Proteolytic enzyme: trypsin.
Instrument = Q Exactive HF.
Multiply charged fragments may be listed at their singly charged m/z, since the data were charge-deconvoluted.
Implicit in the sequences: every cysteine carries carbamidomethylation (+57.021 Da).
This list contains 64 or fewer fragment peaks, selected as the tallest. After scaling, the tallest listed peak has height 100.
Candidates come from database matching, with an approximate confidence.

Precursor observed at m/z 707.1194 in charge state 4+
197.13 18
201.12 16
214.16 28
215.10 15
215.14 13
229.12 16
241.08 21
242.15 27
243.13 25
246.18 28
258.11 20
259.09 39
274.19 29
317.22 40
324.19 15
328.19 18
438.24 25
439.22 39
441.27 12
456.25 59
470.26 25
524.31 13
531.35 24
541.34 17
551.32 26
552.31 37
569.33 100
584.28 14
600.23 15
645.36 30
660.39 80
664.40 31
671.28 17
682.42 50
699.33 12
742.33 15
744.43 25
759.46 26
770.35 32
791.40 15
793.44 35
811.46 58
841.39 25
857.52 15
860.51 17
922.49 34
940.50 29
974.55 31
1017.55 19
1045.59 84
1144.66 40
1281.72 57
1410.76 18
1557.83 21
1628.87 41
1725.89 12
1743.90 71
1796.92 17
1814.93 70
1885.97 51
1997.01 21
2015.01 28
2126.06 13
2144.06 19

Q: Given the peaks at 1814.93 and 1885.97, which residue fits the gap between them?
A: Difference 71.04, in line with alanine (A) (residue mass 71.04).

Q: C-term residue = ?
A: It is lysine (K).

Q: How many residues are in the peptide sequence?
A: 26 residues long.

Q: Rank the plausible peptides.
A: QIVDILEEAADAFEHVANTVETIAVK
Match confidence: 99%

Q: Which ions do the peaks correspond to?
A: y(2) at 246.18; y(3) at 317.22; y(5) at 531.35; y(6) at 660.39; y(7) at 759.46; y(8) at 860.51; y(9) at 974.55; y(10) at 1045.59; y(11) at 1144.66; y(12) at 1281.72; y(13) at 1410.76; y(14) at 1557.83; y(15) at 1628.87; y(16) at 1743.90; y(17) at 1814.93; y(18) at 1885.97; y(19) at 2015.01; y(20) at 2144.06; b(2) at 242.15; b(4) at 456.25; b(5) at 569.33; b(6) at 682.42; b(7) at 811.46; b(8) at 940.50; y(16)-H2O at 1725.89; y(17)-H2O at 1796.92; y(19)-H2O at 1997.01; y(20)-H2O at 2126.06; b(3)-NH3 at 324.19; b(4)-H2O at 438.24; b(4)-NH3 at 439.22; b(5)-H2O at 551.32; b(5)-NH3 at 552.31; b(6)-H2O at 664.40; b(7)-H2O at 793.44; b(8)-H2O at 922.49; a(2) at 214.16; a(5) at 541.34; internal TI-H2O at 197.13; internal TV at 201.12; internal VD at 215.10; internal TI at 215.14; internal DI at 229.12; internal EE-H2O at 241.08; internal LE at 243.13; internal AAD at 258.11; internal EE at 259.09; internal IVD at 328.19; internal IVDI at 441.27

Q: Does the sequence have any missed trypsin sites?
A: No site was missed.

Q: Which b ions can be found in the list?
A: b2, b4, b5, b6, b7 and b8.

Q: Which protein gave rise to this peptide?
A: Pit accessory protein (SRIMR7_16815, A0ABY3Z185), residues 179 to 204.

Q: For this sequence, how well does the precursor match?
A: With a calculated m/z of 707.1196, the error comes to -0.3 ppm.